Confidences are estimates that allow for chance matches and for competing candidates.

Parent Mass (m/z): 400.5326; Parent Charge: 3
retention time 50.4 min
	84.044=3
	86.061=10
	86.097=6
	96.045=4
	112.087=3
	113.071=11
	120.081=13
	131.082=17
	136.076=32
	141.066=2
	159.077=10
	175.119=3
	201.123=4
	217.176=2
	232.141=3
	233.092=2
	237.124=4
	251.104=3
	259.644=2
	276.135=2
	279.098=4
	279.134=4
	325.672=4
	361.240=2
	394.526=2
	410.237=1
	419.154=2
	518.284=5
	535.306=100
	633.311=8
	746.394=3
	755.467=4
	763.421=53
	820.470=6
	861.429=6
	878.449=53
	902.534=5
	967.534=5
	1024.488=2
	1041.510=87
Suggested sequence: GTYDLDFRGR [high]
Modified residues: none
Precursor error: +2.4 ppm
Matched intensity: 86%
Bond coverage: 7 of 9
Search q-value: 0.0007
Protein: RNA-binding protein 6 (RBM6, P78332)
Observed mass: 1198.576 Da
Fragment matches:
	84.044=3 [?]
	86.061=10 [?]
	86.097=6 [Imm-L/I]
	96.045=4 [?]
	112.087=3 [Imm-R-NH3]
	113.071=11 [?]
	120.081=13 [Imm-F]
	131.082=17 [a2]
	136.076=32 [Imm-Y]
	141.066=2 [b2-H2O]
	159.077=10 [b2]
	175.119=3 [y1]
	201.123=4 [?]
	217.176=2 [?]
	232.141=3 [y2]
	233.092=2 [?]
	237.124=4 [?]
	251.104=3 [internal YD-CO]
	259.644=2 [y4-NH3²⁺]
	276.135=2 [?]
	279.098=4 [internal YD]
	279.134=4 [?]
	325.672=4 [y5²⁺]
	361.240=2 [?]
	394.526=2 [precursor-H2O³⁺]
	410.237=1 [?]
	419.154=2 [b4-H2O]
	518.284=5 [y4-NH3]
	535.306=100 [y4]
	633.311=8 [y5-NH3]
	746.394=3 [y6-NH3]
	755.467=4 [?]
	763.421=53 [y6]
	820.470=6 [?]
	861.429=6 [y7-NH3]
	878.449=53 [y7]
	902.534=5 [?]
	967.534=5 [?]
	1024.488=2 [y8-NH3]
	1041.510=87 [y8]

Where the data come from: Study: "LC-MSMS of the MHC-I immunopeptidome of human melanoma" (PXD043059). The sample originates from Homo sapiens. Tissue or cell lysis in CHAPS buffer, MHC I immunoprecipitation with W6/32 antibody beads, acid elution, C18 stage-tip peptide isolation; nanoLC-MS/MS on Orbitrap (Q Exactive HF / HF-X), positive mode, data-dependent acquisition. The sample: extract: MHC class I immunoprecipitated peptides. The samples were not digested with a protease.